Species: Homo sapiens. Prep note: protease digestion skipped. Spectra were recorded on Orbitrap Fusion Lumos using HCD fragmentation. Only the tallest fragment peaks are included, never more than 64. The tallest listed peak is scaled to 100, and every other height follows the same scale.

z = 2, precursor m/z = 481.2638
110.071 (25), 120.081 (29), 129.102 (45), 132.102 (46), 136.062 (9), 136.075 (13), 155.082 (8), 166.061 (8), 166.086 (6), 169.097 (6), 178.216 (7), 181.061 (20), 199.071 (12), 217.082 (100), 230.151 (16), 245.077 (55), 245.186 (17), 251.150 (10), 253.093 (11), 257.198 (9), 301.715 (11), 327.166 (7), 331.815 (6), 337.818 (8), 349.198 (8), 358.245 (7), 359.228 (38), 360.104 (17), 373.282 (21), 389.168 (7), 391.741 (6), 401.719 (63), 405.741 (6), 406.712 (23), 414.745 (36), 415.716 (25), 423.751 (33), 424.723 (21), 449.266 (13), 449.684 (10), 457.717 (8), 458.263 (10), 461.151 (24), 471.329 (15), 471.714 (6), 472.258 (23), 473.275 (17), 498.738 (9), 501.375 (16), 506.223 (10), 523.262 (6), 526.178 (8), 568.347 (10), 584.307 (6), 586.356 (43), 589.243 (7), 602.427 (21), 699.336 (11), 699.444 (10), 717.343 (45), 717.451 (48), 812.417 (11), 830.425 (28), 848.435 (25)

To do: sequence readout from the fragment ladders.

Charge 2+ and m/z 481.2638 put the neutral mass of the precursor at 960.513 Da.

y series, C-terminal end first, starting from the mass of water plus a proton (19.018):
y1 132.102: +113.084 = L/I
y2 245.186: +113.084 = L/I
y3 373.282: +128.096 = K
y4 501.375: +128.093 = K
y5 602.427: +101.052 = T
y6 717.451: +115.024 = D
Whole peptide (MH+) minus the last y ion: 244.07 = perhaps D + E, or M(+15.99) + P (order unknown)

b series, N-terminal residue first, counted from a proton (1.007):
b2 245.077: +244.070 = perhaps D + E, or M(+15.99) + P (order unknown)
b3 360.104: +115.027 = D
b4 461.151: +101.047 = T
b5 589.243: +128.092 = K
b6 717.343: +128.100 = K
b7 830.425: +113.082 = L/I
How far from the last b ion to MH+ minus water? 113.08 = L/I

That gives <244.070>DTKKLL; these steps do not settle the rest. I and L are not distinguished.

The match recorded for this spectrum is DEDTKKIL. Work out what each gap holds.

DE accounts for the 244.070 gap (calc. 244.070).
Calculated mass 960.513 Da; observed 960.513 Da.

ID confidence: almost certain
Annotation:
| m/z | ion |
|---|---|
| 132.10 | y1 |
| 217.08 | a2 |
| 230.15 | internal TK |
| 245.08 | b2 |
| 245.19 | y2 |
| 257.20 | internal KK |
| 301.72 | y5++ |
| 358.25 | internal TKK |
| 359.23 | y6++ |
| 360.10 | b3 |
| 373.28 | y3 |
| 406.71 | b7-H2O++ |
| 414.75 | y7-H2O++ |
| 415.72 | b7++ |
| 423.75 | y7++ |
| 461.15 | b4 |
| 471.33 | internal TKKI |
| 472.26 | p-H2O++ |
| 473.28 | internal DTKK |
| 501.38 | y4 |
| 589.24 | b5 |
| 602.43 | y5 |
| 699.34 | b6-H2O |
| 699.44 | y6-H2O |
| 717.34 | b6 |
| 717.45 | y6 |
| 812.42 | b7-H2O |
| 830.43 | b7 |